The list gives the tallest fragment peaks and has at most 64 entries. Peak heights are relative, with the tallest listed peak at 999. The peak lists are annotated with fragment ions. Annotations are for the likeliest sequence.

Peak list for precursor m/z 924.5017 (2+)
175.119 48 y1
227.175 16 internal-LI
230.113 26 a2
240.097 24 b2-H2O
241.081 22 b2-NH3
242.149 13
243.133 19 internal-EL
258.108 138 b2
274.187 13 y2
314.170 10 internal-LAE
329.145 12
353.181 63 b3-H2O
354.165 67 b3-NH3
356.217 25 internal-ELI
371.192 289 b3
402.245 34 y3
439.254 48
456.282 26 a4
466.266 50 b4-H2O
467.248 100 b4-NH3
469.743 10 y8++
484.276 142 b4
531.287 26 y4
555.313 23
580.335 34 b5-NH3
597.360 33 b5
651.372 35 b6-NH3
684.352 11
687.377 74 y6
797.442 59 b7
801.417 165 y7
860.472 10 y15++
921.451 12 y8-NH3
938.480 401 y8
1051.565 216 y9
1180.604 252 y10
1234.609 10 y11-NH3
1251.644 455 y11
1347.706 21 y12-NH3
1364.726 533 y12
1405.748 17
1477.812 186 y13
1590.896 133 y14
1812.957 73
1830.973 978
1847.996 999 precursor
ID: QELILAEIHNGVEQVR - 99%
Modified residues: none
Molecular formula: C80H134N24O26
Calculated monoisotopic mass: 1846.9901 Da
Mass error: -0.7 ppm
Matched intensity: 80%
Organism: Mus musculus

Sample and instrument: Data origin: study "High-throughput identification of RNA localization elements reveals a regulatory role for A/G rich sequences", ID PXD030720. The sample material stems from Mus musculus. Sample conditions: material: RNA pull-down eluate from differentiated neuronal cell lysate; extract: desthiobiotinylated RNA affinity purification. Proteins were digested with trypsin. Analysis was carried out on Q Exactive HF. Multiply charged fragments may be listed at their singly charged m/z, since the data were charge-deconvoluted.